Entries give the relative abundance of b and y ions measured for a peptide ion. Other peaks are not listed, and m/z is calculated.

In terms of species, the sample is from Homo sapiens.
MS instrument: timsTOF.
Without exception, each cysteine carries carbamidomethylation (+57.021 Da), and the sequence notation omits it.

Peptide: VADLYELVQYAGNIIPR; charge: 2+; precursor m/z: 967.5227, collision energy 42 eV
(272.17 61) [y2],
(385.26 91) [y3],
(399.22 100) [b4],
(562.29 39) [b5],
(612.38 66) [y5],
(669.40 44) [y6],
(691.33 71) [b6],
(740.44 49) [y7],
(804.41 48) [b7],
(903.48 36) [b8],
(903.50 74) [y8],
(1031.56 73) [y9],
(1130.63 39) [y10],
(1243.72 32) [y11],
(1265.64 79) [b11],
(1436.71 34) [b13],
(1535.82 32) [y13]

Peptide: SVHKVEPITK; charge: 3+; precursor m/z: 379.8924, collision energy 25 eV
(248.16 76) [y2],
(294.17 30) [y5^2+],
(324.17 74) [b3],
(361.24 41) [y3],
(389.22 71) [b7^2+],
(407.76 88) [y7^2+],
(452.26 29) [b4],
(458.30 49) [y4],
(476.28 83) [y8^2+],
(496.28 29) [b9^2+],
(551.33 39) [b5],
(587.34 25) [y5],
(680.37 81) [b6],
(686.41 88) [y6],
(777.43 29) [b7],
(814.50 30) [y7],
(890.51 100) [b8]

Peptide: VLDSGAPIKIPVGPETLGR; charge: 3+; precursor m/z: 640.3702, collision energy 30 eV
(213.16 3) [b2],
(232.14 3) [y2],
(328.19 6) [b3],
(336.69 12) [y6^2+],
(345.22 2) [y3],
(365.20 3) [y7^2+],
(415.22 8) [b4],
(441.26 4) [b9^2+],
(446.27 10) [y4],
(463.26 33) [y9^2+],
(472.24 9) [b5],
(497.80 5) [b10^2+],
(519.80 6) [y10^2+],
(543.28 14) [b6],
(546.33 8) [b11^2+],
(575.31 7) [y5],
(583.85 6) [y11^2+],
(595.86 4) [b12^2+],
(624.37 7) [b13^2+],
(640.33 3) [b7],
(640.39 6) [y12^2+],
(672.37 12) [y6],
(688.92 68) [y13^2+],
(724.44 11) [y14^2+],
(729.39 42) [y7],
(737.42 2) [b15^2+],
(752.95 22) [y15^2+],
(753.41 8) [b8],
(787.94 2) [b16^2+],
(796.46 27) [y16^2+],
(828.46 11) [y8],
(853.98 100) [y17^2+],
(881.51 8) [b9],
(910.52 22) [y18^2+],
(925.51 62) [y9],
(994.59 20) [b10],
(1038.59 10) [y10],
(1091.65 2) [b11],
(1166.69 2) [y11],
(1190.71 7) [b12],
(1247.74 3) [b13],
(1279.77 2) [y12],
(1376.83 2) [y13]

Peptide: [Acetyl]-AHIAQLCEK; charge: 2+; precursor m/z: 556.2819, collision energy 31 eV
(251.11 82) [b2],
(276.16 64) [y2],
(364.20 47) [b3],
(435.24 44) [b4],
(436.19 38) [y3],
(549.27 34) [y4],
(563.29 25) [b5],
(676.38 74) [b6],
(677.33 29) [y5],
(748.37 94) [y6],
(836.41 16) [b7],
(861.45 60) [y7],
(965.45 100) [b8],
(998.51 21) [y8]